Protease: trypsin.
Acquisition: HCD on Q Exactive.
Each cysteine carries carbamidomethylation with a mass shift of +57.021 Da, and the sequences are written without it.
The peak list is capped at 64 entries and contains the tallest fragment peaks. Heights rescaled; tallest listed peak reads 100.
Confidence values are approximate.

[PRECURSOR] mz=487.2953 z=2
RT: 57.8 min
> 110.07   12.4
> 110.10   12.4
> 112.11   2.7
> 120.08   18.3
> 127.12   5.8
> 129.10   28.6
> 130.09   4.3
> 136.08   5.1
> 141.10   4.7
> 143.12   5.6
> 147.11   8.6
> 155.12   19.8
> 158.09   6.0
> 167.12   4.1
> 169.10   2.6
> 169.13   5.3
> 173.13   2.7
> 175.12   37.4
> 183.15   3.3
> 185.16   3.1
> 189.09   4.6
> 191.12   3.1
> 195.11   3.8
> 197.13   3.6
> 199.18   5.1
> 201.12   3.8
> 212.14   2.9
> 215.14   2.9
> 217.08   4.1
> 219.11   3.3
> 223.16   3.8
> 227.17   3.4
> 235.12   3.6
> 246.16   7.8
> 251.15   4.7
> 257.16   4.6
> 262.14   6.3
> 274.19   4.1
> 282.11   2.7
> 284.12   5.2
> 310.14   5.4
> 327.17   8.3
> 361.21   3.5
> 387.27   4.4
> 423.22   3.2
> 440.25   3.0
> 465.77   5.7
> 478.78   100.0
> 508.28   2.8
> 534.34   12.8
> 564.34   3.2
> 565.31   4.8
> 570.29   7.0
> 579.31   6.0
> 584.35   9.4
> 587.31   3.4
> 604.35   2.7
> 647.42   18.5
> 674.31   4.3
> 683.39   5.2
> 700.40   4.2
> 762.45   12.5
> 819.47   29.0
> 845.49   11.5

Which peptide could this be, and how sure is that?
(+26.02)-KGDIFLVR, probability 0.90

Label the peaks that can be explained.
parent-NH3++ 478.78, y1 175.12, y7 819.47, b1 155.12, y5 647.42, Imm-F 120.08, y4 534.34, y6 762.45, b3 327.17, b5-NH3 570.29, y1-NH3 158.09, a1 127.12, b3-NH3 310.14, y2-NH3 257.16, y3 387.27, b6 700.40, y2 274.19, b2-NH3 195.11, b5 587.31, b4-NH3 423.22, b4 440.25, b2 212.14

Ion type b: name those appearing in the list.
b1, b2, b3, b4, b5 and b6.

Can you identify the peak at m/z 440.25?
Ion: b4. m/z: 440.25. Corresponds to the first 4 residues (KGDI), charge 1+.

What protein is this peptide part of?
Transitional endoplasmic reticulum ATPase (VCP, P55072), residues 148 to 155.

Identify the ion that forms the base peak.
What appears at m/z 478.78 is parent-NH3++, namely the whole peptide after loss of ammonia.